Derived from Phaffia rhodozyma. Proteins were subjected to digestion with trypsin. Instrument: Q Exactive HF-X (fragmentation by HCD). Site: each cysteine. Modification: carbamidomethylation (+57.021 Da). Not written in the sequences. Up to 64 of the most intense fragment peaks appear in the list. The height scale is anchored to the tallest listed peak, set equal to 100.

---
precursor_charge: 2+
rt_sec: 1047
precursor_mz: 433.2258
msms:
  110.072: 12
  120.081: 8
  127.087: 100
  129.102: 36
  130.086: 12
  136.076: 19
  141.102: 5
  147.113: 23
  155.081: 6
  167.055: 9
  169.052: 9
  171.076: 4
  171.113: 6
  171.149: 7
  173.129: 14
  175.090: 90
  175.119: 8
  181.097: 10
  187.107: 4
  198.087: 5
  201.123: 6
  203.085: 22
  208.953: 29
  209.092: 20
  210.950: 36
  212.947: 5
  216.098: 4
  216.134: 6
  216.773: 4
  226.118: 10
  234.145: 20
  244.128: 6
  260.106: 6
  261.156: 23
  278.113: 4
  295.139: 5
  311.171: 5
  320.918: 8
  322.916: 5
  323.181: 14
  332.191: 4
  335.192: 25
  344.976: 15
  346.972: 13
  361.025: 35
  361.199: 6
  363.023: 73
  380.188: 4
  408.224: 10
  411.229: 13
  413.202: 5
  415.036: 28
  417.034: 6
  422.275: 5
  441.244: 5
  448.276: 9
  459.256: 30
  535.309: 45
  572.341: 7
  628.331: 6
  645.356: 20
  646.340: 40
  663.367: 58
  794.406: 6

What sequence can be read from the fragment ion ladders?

Taking the precursor at m/z 433.2258 with its charge of 2+, we get a neutral mass of 864.437 Da.

We read the y series from the C-terminus, starting from water plus a proton (19.018):
y1 147.113: +128.095 = K
y2 234.145: +87.032 = S
y3 335.192: +101.047 = T
y4 448.276: +113.084 = L/I
y5 535.309: +87.033 = S
y6 663.367: +128.058 = Q
y7 794.406: +131.039 = M
How far from the last y ion to MH+? 71.04 = A

The matched peptide is AMQSLTSK, calculated mass 864.438 Da. The ladders do not distinguish L from I.

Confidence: very strong, 99%
Labelled peaks:
129.102	y1-H2O
130.086	y1-NH3
147.113	y1
175.090	a2
203.085	b2
216.134	y2-H2O
234.145	y2
323.181	y6-H2O^2
335.192	y3
448.276	y4
535.309	y5
645.356	y6-H2O
646.340	y6-NH3
663.367	y6
794.406	y7